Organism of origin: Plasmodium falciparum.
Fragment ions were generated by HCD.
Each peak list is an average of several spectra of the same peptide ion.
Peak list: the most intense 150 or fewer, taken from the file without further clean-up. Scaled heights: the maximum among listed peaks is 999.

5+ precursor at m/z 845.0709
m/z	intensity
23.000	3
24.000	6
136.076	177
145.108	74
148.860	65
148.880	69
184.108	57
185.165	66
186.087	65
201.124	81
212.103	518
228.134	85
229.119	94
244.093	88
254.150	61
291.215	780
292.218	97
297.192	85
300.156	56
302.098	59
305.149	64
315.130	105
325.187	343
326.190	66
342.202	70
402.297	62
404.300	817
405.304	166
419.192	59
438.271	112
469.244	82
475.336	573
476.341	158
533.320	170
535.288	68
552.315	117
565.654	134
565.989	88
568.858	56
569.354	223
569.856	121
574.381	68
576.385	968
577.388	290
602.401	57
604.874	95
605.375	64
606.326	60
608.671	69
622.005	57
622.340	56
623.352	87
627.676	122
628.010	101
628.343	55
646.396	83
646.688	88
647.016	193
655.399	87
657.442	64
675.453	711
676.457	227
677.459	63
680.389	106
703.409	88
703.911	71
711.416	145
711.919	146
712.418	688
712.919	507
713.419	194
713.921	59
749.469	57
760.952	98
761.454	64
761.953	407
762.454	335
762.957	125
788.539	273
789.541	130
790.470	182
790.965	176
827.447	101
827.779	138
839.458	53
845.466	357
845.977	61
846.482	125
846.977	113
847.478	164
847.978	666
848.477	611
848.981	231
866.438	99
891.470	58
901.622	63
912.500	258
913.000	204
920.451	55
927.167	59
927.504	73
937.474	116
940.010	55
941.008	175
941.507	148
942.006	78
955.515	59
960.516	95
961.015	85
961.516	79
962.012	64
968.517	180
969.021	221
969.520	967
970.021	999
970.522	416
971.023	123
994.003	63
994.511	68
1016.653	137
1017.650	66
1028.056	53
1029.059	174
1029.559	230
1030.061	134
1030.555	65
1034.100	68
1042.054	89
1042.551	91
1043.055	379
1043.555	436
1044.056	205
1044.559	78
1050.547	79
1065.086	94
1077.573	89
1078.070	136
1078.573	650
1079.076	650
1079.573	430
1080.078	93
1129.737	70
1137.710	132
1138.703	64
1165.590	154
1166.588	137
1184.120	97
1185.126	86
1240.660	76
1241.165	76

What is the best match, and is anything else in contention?
[iTRAQ4plex]-K[iTRAQ4plex]K[iTRAQ4plex]YGIDATNVGDEGGFAPNILNANEALDLLVTAIK[iTRAQ4plex]
Probability correct: 0.99

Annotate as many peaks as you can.
136.076 = Y immonium | 145.108 = cleaved tag | 184.108 = int PN-CO | 186.087 = int NA | 201.124 = int VT | 212.103 = int PN | 228.134 = int NI | 229.119 = int ID | 244.093 = int NE | 291.215 = y1 | 292.218 = y1 13C | 300.156 = int IDA | 302.098 = int GDE | 315.130 = int ANE | 325.187 = int PNI | 326.190 = int PNI 13C | 342.202 = int LDL | 404.300 = y2 | 405.304 = y2 13C | 438.271 = int PNIL | 475.336 = y3 | 476.341 = y3 13C | 552.315 = int PNILN | 565.654 = b12^3 | 565.989 = b12^3 13C | 569.354 = b6^2 | 569.856 = b6^2 13C | 576.385 = y4 | 577.388 = y4 13C | 604.874 = b7^2 | 605.375 = b7^2 13C | 608.671 = b13^3 | 623.352 = int PNILNA | 627.676 = b14^3 | 628.010 = b14^3 13C | 628.343 = b14^3 13C2 | 646.396 = b8-H2O^2 | 646.688 = b15^3 | 647.016 = b15^3 13C | 655.399 = b8^2 | 657.442 = y5-H2O | 675.453 = y5 | 676.457 = y5 13C | 677.459 = y5 13C2 | 703.409 = b9-H2O^2 | 703.911 = b9-H2O^2 13C | 712.418 = b9^2 | 712.919 = b9^2 13C | 713.419 = b9^2 13C2 | 713.921 = b9^2 13C3 | 761.953 = b10^2 | 762.454 = b10^2 13C | 762.957 = b10^2 13C2 | 788.539 = y6 | 789.541 = y6 13C | 790.470 = b11^2 | 790.965 = b11^2 13C | 827.447 = b20^3 | 827.779 = b20^3 13C | 839.458 = b12-NH3^2 | 847.978 = b12^2 | 848.477 = b12^2 13C | 848.981 = b12^2 13C2 | 901.622 = y7 | 912.500 = b13^2 | 913.000 = b13^2 13C | 941.008 = b14^2 | 941.507 = b14^2 13C | 942.006 = b14^2 13C2 | 960.516 = b15-H2O^2 | 961.015 = b15-H2O^2 13C | 961.516 = b15-H2O^2 13C2 | 962.012 = b15-H2O^2 13C3 | 969.520 = b15^2 | 970.021 = b15^2 13C | 970.522 = b15^2 13C2 | 971.023 = b15^2 13C3 | 1016.653 = y8 | 1017.650 = y8 13C | 1043.055 = b16^2 | 1043.555 = b16^2 13C | 1044.056 = b16^2 13C2 | 1044.559 = b16^2 13C3 | 1078.573 = b17^2 | 1079.076 = b17^2 13C | 1079.573 = b17^2 13C2 | 1080.078 = b17^2 13C3 | 1129.737 = y9 | 1137.710 = b6 | 1138.703 = b6 13C | 1184.120 = b19^2 | 1240.660 = b20^2 | 1241.165 = b20^2 13C

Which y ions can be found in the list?
y1, y2, y3, y4, y5, y6, y7, y8 and y9.